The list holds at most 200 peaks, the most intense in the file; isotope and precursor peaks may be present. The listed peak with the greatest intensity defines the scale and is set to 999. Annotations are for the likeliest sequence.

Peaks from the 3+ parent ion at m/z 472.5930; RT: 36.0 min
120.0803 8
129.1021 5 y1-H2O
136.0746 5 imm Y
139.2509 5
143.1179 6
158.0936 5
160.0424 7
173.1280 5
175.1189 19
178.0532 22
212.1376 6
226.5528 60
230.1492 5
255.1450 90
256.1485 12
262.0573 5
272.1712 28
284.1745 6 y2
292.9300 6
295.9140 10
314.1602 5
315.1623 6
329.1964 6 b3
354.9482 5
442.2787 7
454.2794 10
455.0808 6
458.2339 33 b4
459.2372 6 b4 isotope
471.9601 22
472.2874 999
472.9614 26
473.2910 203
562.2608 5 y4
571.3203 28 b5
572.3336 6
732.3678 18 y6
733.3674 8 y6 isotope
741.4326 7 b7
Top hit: RTAEILGLDYHK
Confidence: 99%
PTMs: none
Precursor error: +0.2 ppm
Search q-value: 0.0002
Source protein: Acetate kinase (ackA, A0A1M7TBT8)
Residues: 189-200
Protein's organism: Fervidobacterium gondwanense
Neutral mass: 1414.757 Da

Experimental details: Source organism: Fervidobacterium gondwanense DSM 13020. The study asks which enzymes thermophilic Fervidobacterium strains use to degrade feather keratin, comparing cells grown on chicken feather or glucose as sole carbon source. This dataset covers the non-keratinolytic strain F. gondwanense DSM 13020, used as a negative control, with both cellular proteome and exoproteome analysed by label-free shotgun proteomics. Sample conditions: strain: DSM 13020; genome: CP126501. Peptides were produced with trypsin as the protease. The spectra were recorded on Orbitrap Exploris 480.